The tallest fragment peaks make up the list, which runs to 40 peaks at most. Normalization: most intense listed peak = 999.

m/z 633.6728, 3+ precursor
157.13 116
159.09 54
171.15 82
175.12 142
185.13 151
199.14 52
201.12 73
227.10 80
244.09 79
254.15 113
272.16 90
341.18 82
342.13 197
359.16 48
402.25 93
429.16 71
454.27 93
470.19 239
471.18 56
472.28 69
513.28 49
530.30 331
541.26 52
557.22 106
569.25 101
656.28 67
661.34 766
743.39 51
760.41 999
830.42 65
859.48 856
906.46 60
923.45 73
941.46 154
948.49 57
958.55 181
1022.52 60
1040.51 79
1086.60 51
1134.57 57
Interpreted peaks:
- 175.12: y1
- 402.25: y3
- 530.30: y4
- 661.34: y5
- 760.41: y6
- 859.48: y7
- 958.55: y8
- 1086.60: y9
- 185.13: b2
- 272.16: b3
- 472.28: b5
- 941.46: b9
- 513.28: y4-NH3
- 743.39: y6-NH3
- 254.15: b3-H2O
- 454.27: b5-H2O
- 923.45: b9-H2O
- 1022.52: b10-H2O
- 157.13: a2
- 171.15: internal VV-CO
- 199.14: internal VV
- 201.12: internal SL
- 227.10: internal PE
- 244.09: internal DQ
- 342.13: internal PED
- 429.16: internal SPED
- 470.19: internal PEDQ
- 569.25: internal PEDQV
ID: IASLSPEDQVVVMQNLR (firm, 99%)
Modified residues: none
Formula: C81H139N23O27S
Error: +1.8 ppm
Backbone bonds with an ion: 11 of 16
From protein: Iron-containing redox enzyme family protein (Bd2464, Q6MKD5)
Observed mass: 1897.997 Da
Order not shown by the fragments: I1-A2, L4-S5, P6-D8, N15-L16

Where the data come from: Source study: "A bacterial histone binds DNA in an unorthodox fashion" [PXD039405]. Experimental condition: organism: Bdellovibrio bacteriovorus; material: cells; extract: whole cell extract; method: Q Exactive, HCD, 120 min gradient. Proteolytic enzyme: trypsin. MS2 fragmentation method: HCD.